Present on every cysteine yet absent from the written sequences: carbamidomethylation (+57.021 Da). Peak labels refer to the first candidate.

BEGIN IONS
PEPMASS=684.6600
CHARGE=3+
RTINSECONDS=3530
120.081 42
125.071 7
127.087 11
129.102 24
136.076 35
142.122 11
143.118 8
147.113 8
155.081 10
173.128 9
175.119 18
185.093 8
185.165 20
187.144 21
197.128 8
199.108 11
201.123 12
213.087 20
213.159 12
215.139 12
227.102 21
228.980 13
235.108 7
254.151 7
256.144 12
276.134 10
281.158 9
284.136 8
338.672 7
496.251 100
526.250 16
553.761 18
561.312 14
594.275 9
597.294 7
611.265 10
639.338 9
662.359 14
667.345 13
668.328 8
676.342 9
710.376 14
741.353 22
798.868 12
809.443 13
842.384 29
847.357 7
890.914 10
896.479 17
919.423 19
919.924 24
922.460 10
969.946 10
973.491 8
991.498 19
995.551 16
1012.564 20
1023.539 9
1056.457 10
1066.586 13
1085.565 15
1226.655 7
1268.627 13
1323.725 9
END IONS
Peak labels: y1+ +R (175.119), y4+ +ETR (561.312), y4++ (281.158), y5+ +D (676.342), y5++ (338.672), y8+ +PAF (991.498), y8++ (496.251), y9++ +D (553.761), y12++ +LFD (741.353), y13++ +D (798.868), y14++ +S (842.384), y15++ +P (890.914), y15+++ (594.275), y16++ +G (919.423), y17++ +T (969.946), b2+ +LT (215.139), y8-H2O+ (973.491), b2-H2O+ (197.128), b3-H2O+ (254.151), a2+ (187.144), internal-GP-CO (127.087), internal-GP (155.081), internal-PS (185.093), internal-DP (213.087), F immonium (120.081), y16++ isotope (919.924)
Best hit: LTGPSDLFDDPAFDETRR, secure
Monoisotopic mass: 2050.9596 Da
Precursor mass error: -0.7 ppm
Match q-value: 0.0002
Order not fixed by the main ion series: L7-D9, P11-F13, E15-R17

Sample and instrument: Conditions of this sample: organism: Metallosphaera javensis; material: whole cells; treatment: none (host monoculture). For digestion, trypsin was used. Setup: Orbitrap Exploris 480, HCD.